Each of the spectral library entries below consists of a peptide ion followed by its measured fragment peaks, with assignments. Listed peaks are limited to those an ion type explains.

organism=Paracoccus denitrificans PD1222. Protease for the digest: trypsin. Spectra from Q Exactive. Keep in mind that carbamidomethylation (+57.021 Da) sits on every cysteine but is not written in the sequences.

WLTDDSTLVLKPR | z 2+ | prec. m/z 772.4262
  159.092: 31 = immonium W
  175.119: 11 = y1
  187.144: 66 = int. LT-28
  215.139: 41 = int. LT
  255.150: 32 = y2-17
  272.175: 100 = y2
  300.171: 25 = b2
  400.267: 19 = y3
  401.218: 7 = b3
  513.350: 19 = y4
  612.418: 16 = y5
  622.845: 14 = y11(2+)
  679.384: 4 = y12(2+)
  725.510: 11 = y6
  763.917: 9 = prec-17(2+)
  826.547: 9 = y7
  913.584: 16 = y8
  1028.613: 15 = y9
  1143.643: 17 = y10
  1226.662: 4 = y11-18
  1244.685: 71 = y11
  1357.765: 10 = y12
Confidence in the match: almost certain, 99%

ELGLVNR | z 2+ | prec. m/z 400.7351
  72.082: 22 = immonium V
  84.045: 7 = immonium E-18
  86.097: 100 = immonium L/I
  102.056: 8 = a1
  112.087: 3 = immonium R-17
  143.118: 23 = int. LG-28
  157.108: 1 = y1-18
  158.093: 4 = y1-17
  171.113: 9 = int. LG
  175.119: 36 = y1
  215.139: 38 = a2
  225.124: 12 = b2-18
  243.134: 4 = b2
  251.159: 2 = y4(2+)
  272.135: 7 = y2-17
  289.162: 19 = y2
  371.204: 4 = y3-17
  388.231: 45 = y3
  501.314: 6 = y4
  541.309: 2 = y5-17
  558.336: 43 = y5
Confidence in the match: almost certain, 99%

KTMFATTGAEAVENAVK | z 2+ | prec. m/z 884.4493
  129.103: 100 = y1-18
  130.086: 21 = y1-17
  147.113: 18 = y1
  246.181: 26 = y2
  431.264: 19 = y4
  560.301: 22 = y5
  579.297: 26 = b5
  987.508: 68 = y10
  1088.553: 62 = y11
  1189.613: 82 = y12
  1260.643: 62 = y13
  1407.714: 70 = y14
  1538.774: 23 = y15
Confidence in the match: almost certain, 99%